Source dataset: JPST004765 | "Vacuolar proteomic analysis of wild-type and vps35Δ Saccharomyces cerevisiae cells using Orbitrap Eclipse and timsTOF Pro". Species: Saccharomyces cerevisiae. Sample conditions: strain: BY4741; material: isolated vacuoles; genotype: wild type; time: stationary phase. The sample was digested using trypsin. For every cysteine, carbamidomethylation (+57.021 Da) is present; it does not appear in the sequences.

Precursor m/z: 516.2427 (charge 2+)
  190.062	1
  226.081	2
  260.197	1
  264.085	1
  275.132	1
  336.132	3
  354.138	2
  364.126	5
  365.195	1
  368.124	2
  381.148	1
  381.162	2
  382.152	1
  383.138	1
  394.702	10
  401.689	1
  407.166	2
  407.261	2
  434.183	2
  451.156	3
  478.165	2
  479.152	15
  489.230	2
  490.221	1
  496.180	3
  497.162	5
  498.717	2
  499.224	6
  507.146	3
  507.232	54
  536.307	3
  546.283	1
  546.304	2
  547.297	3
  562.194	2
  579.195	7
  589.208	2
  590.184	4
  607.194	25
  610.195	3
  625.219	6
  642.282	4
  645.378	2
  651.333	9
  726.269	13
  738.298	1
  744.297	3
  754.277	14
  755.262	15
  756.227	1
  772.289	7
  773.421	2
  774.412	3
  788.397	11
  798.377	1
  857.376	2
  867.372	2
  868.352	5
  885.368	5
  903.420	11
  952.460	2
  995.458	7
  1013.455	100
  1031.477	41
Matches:
1. QDHDEFLK (99%)
Mods: none | Elemental formula: C45H66N12O16 | Calculated monoisotopic mass: 1030.4720 Da | Intensity explained: 52% | From protein: Aromatic/aminoadipate aminotransferase 1 (ARO8, P53090) | Neutral mass: 1030.471 Da | Order not shown by the fragments: none
Peak assignments:
- 260.197: y2
- 407.261: y3
- 536.307: y4
- 651.333: y5
- 788.397: y6
- 394.702: y6^2
- 903.420: y7
- 381.148: b3
- 496.180: b4
- 625.219: b5
- 772.289: b6
- 885.368: b7
- 226.081: b2-H2O
- 364.126: b3-NH3
- 478.165: b4-H2O
- 479.152: b4-NH3
- 754.277: b6-H2O
- 755.262: b6-NH3
- 867.372: b7-H2O
- 868.352: b7-NH3
- 434.183: b7-H2O^2
- 744.297: a6
- 857.376: a7
- 507.232: parent-H2O^2
- 1031.477: parent
- 497.162: internal DHDE